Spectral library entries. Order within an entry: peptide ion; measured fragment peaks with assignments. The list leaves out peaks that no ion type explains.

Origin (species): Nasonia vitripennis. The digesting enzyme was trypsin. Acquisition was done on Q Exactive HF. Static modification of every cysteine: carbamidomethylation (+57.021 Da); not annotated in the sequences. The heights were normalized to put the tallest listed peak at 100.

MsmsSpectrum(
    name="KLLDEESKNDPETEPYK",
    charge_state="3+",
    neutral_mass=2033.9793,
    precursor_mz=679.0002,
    mz=[147.11, 242.19, 310.18, 407.23, 432.21, 586.79, 637.32, 783.35, 863.41, 978.45, 1092.49],
    abundance=[39, 14, 11, 50, 21, 48, 13, 19, 100, 15, 18],
    ann=["y1", "b2", "y2", "y3", "y7^2+", "b10^2+", "y5", "y13^2+", "y7", "y8", "y9"]
)
Assignment confidence: 0.99

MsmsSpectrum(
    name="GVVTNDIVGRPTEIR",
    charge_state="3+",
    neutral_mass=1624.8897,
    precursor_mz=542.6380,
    mz=[129.10, 157.10, 175.12, 288.20, 520.82, 578.33, 635.35, 685.87, 726.90, 735.41],
    abundance=[100, 17, 28, 24, 16, 9, 28, 70, 6, 58],
    ann=["a2", "b2", "y1", "y2", "y9^2+", "y10^2+", "y11^2+", "y12^2+", "y13-17^2+", "y13^2+"]
)
Assignment confidence: 0.99

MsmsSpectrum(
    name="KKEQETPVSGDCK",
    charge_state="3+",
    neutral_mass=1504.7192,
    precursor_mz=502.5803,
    mz=[129.10, 130.09, 147.11, 169.13, 197.13, 240.10, 289.13, 307.14, 341.18, 363.69, 364.19, 372.70, 381.68, 412.22, 412.71, 420.12, 421.23, 456.21, 479.19, 566.22, 643.34, 665.29, 726.38, 727.37, 744.39, 762.34],
    abundance=[42, 4, 8, 27, 14, 3, 3, 48, 4, 9, 13, 8, 28, 8, 11, 4, 13, 11, 16, 100, 3, 25, 9, 7, 21, 58],
    ann=["b2^2+", "y1-17", "y1", "PV-28 internal", "PV internal", "y4^2+", "y2-18", "y2", "PVSG internal", "b6-18^2+", "b6-17^2+", "b6^2+", "y7^2+", "b7-18^2+", "b7-17^2+", "SGDC internal", "b7^2+", "QETP internal", "y4", "y5", "b5", "y6", "b6-18", "b6-17", "b6", "y7"]
)
Assignment confidence: 0.99

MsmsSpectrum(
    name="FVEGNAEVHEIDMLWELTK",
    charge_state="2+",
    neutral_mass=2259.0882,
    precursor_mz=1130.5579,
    mz=[159.09, 215.14, 219.15, 230.15, 247.14, 248.16, 300.15, 316.13, 361.24, 490.29, 601.26, 618.29, 676.37, 730.30, 747.33, 789.46, 829.38, 846.40, 920.49, 942.96, 955.46, 983.45, 1007.48, 1035.51, 1112.50, 1121.55, 1148.60, 1225.58, 1277.65, 1340.61, 1414.70, 1471.65, 1513.78, 1584.73, 1642.82, 1713.84, 1770.82, 1899.87, 2013.97],
    abundance=[49, 16, 52, 14, 31, 61, 13, 20, 56, 51, 16, 24, 47, 22, 21, 21, 16, 18, 45, 29, 13, 35, 38, 35, 38, 32, 34, 29, 44, 37, 100, 31, 37, 52, 24, 17, 19, 28, 15],
    ann=["imm W", "LT internal", "a2", "y2-18", "b2", "y2", "AEV internal", "WE internal", "y3", "y4", "b6-17", "b6", "y5", "b7-17", "b7", "y6", "b8-17", "b8", "y7", "y16^2+", "a9", "b9", "y17^2+", "y8", "b10", "prec-18^2+", "y9", "b11", "y10", "b12", "y11", "b13", "y12", "b14", "y13", "y14", "b15", "b16", "y17"]
)
Assignment confidence: 0.90